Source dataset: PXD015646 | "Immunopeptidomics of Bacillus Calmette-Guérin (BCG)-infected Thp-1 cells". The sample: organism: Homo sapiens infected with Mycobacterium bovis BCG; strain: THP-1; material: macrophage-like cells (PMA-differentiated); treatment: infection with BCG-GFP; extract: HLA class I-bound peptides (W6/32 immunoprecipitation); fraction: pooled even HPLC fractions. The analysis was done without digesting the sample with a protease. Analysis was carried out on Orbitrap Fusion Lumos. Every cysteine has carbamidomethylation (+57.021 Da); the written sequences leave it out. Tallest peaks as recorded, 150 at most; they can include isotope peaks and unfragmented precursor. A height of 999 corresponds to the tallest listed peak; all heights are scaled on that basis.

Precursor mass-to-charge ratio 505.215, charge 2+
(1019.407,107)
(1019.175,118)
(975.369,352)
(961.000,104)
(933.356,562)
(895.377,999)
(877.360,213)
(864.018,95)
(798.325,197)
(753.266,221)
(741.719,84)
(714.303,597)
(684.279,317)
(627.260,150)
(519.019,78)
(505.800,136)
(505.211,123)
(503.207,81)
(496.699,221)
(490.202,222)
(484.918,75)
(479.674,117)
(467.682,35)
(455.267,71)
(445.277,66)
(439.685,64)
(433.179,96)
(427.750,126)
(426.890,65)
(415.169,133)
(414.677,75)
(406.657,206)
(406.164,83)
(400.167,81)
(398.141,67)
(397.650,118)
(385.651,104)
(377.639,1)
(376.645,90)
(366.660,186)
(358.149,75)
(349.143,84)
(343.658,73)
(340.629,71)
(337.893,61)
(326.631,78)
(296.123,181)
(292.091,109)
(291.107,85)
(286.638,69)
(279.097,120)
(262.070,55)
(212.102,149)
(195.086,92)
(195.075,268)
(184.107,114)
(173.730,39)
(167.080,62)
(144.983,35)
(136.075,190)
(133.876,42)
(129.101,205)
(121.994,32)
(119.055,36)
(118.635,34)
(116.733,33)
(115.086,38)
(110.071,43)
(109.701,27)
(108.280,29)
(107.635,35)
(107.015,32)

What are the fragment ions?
[(296.123, "y2 +NY"), (433.179, "y3 +H"), (490.202, "y4 +G"), (627.260, "y5 +H"), (684.279, "y6 +G"), (798.325, "y7 +N"), (895.377, "y8 +P"), (212.102, "b2 +NP"), (714.303, "b7"), (414.677, "b8++ +N"), (279.097, "y2-NH3"), (415.169, "y3-H2O"), (195.075, "b2-NH3"), (349.143, "b7-NH3++"), (406.164, "b8-NH3++"), (184.107, "a2"), (496.699, "precursor-NH3++"), (505.211, "precursor++"), (195.086, "internal-GH"), (110.071, "immonium H"), (136.075, "immonium Y")]

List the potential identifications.
NPNGHGHNY
Estimated confidence: confident, 99%
Alternatives: -

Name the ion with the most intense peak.
m/z 895.377 is assigned as y8, that is, the last 8 residues (PNGHGHNY), charge 1+.

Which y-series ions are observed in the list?
y2, y3, y4, y5, y6, y7 and y8.

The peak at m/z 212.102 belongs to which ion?
m/z: 212.102 | Ion: b2 | Description: the first 2 residues (NP), charge 1+

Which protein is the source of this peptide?
6-pyruvoyl tetrahydrobiopterin synthase (PTS, Q03393, Homo sapiens), residues 45 to 53.